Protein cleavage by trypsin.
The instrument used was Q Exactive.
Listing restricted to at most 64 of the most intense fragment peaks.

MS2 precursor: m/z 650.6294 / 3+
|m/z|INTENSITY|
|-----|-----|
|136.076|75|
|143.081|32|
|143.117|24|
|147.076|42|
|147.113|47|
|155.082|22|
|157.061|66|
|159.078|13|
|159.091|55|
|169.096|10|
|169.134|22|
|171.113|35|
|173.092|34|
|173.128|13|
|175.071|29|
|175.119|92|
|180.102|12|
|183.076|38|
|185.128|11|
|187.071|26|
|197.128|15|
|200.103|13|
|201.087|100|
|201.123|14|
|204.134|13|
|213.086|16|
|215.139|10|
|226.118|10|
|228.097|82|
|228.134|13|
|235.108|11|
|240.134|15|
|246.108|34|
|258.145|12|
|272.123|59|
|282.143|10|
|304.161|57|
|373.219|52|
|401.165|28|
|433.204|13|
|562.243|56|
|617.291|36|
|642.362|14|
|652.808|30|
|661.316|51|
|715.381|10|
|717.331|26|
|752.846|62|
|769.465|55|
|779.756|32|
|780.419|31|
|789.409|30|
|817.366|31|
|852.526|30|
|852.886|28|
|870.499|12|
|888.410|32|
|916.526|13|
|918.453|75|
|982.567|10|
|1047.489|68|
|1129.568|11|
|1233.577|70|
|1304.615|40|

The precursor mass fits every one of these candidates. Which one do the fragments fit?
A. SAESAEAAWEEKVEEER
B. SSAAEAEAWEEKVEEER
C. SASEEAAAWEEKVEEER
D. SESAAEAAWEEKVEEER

Candidate B. Matched b and y ion counts: 14 for A, 19 for B, 15 for C and 13 for D.

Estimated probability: 99%
Annotated peaks:
m/z 143.081: AA internal
m/z 147.076: a2
m/z 157.061: b2-18
m/z 159.078: SA internal
m/z 159.091: immonium W
m/z 173.092: AE-28 internal
m/z 175.071: b2
m/z 175.119: y1
m/z 183.076: AE-18 internal
m/z 201.087: AE internal
m/z 228.097: b3-18
m/z 240.134: EK-18 internal
m/z 246.108: b3
m/z 258.145: EK internal
m/z 272.123: AAE internal
m/z 304.161: y2
m/z 401.165: AEAE internal
m/z 433.204: y3
m/z 562.243: y4
m/z 617.291: y9^2+
m/z 652.808: y10^2+
m/z 661.316: y5
m/z 717.331: y11^2+
m/z 752.846: y12^2+
m/z 789.409: y6
m/z 817.366: y13^2+
m/z 852.886: y14^2+
m/z 888.410: y15^2+
m/z 918.453: y7
m/z 1047.489: y8
m/z 1233.577: y9
m/z 1304.615: y10